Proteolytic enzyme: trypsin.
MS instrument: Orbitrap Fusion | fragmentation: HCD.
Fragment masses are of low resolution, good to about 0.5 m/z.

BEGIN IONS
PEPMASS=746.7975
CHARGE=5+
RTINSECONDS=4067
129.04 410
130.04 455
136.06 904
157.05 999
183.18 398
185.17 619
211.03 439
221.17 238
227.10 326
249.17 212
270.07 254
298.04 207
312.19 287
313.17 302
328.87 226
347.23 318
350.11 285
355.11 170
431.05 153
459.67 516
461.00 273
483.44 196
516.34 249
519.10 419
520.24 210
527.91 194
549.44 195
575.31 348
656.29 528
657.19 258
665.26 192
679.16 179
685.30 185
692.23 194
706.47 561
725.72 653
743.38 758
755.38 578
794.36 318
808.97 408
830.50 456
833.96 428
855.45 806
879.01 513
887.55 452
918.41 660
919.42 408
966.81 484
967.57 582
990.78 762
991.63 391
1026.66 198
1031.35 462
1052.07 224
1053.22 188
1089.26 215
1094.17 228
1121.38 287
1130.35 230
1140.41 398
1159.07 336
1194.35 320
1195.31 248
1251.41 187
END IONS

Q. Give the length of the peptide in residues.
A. 33 residues.

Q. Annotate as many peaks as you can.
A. y3 = 347.23; y5 = 519.10; y6 = 656.29; y6++ = 328.87; y7 = 755.38; y8 = 918.41; y9 = 1031.35; y9++ = 516.34; y12++ = 665.26; y26+++ = 990.78; b2 = 185.17; b3 = 313.17; y1-H2O = 129.04; a2 = 157.05; b17++ or y25+++ = 966.81; immonium Y = 136.06; y6 isotope = 657.19; y8 isotope = 919.42

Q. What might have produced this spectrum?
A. LAQGEYVAPEKIENIYIRSEPVAQIYVHGDSLK - confident

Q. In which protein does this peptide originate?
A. Long-chain-fatty-acid--CoA ligase 6 (Acsl6, Q91WC3), residues 562 to 594.

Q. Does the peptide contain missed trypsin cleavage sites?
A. Missed sites: 2, after K11 and R18.